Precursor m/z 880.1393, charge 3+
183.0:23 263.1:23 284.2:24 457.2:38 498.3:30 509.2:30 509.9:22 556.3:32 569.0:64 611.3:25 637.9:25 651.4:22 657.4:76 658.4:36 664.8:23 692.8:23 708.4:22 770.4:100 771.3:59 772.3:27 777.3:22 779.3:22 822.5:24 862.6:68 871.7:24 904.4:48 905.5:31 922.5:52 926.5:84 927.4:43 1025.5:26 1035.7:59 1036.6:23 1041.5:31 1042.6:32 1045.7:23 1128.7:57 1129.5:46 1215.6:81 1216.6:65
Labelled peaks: [(457.2, "y4"), (556.3, "y5 +V"), (657.4, "y6 +T"), (770.4, "y7 +L"), (926.5, "y9 +GV"), (1041.5, "y10 +D"), (1128.7, "y11 +S"), (1215.6, "y12 +S"), (664.8, "y13^2+ +L"), (611.3, "b6"), (922.5, "b9 +PLT"), (1035.7, "b10 +I"), (708.4, "y14^2+ or b7"), (658.4, "y6 iso1"), (771.3, "y7 iso1"), (927.4, "y9 iso1"), (1036.6, "b10 iso1"), (1129.5, "y11 iso1"), (1216.6, "y12 iso1")]
ID: IPADVDPLTITSSLSSDGVLTVNGPR[Methyl]
Assignment confidence: 0.85
PTMs: methylation on R26
Monoisotopic mass: 2637.3861 Da
Precursor error: +3.8 ppm
Explained intensity: 60%
Bonds covered: 12 of 25
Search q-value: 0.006
Protein match: Alpha-crystallin B chain (CRYAB, P02511)
Position in protein: 124-149
Organism: Homo sapiens
Precursor neutral mass: 2637.396 Da
Residues whose order the peaks leave open: I1-D6, P7-T9, T11-S13, G18-V19, N23-R26

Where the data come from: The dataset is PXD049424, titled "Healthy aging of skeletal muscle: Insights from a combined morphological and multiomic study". The sample is from Homo sapiens. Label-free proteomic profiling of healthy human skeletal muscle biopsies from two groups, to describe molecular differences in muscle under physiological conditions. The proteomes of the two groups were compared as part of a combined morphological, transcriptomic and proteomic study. Experimental condition: material: skeletal muscle biopsy; clinical group: healthy (no neuromuscular disorder); extract: whole tissue protein lysate, tryptic digest. The digesting enzyme was trypsin. Tandem mass spectra were obtained on Orbitrap Fusion Lumos by means of HCD fragmentation. Fragment m/z values are accurate only to about 0.5.